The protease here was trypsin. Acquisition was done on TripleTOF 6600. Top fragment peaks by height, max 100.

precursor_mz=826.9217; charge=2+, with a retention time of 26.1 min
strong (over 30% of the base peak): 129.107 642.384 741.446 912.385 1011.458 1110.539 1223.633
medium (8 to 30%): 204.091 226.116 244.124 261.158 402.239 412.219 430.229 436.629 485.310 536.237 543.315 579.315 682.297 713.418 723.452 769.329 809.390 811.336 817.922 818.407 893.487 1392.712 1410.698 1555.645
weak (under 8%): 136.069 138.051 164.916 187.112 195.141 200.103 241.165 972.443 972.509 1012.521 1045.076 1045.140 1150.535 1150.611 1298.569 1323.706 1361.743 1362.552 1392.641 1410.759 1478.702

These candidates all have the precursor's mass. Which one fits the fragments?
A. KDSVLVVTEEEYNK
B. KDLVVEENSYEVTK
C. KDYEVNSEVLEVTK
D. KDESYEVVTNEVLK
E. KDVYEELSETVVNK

A, which is KDSVLVVTEEEYNK. Matched b and y ions: 12 for A, 0 for B, 1 for C, 0 for D and 2 for E.

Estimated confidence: confident, 99%
Fragment matches: b2-H2O at 226.116, y2 at 261.158, b4-H2O at 412.219, b4 at 430.229, y4-NH3 at 536.237, b5 at 543.315, b6 at 642.384, y5 at 682.297, b7-H2O at 723.452, b7 at 741.446, y6 at 811.336, p-H2O 2+ at 817.922, p-NH3 2+ at 818.407, y7 at 912.385, y8 at 1011.458, y9 at 1110.539, y10 at 1223.633, b12 at 1392.712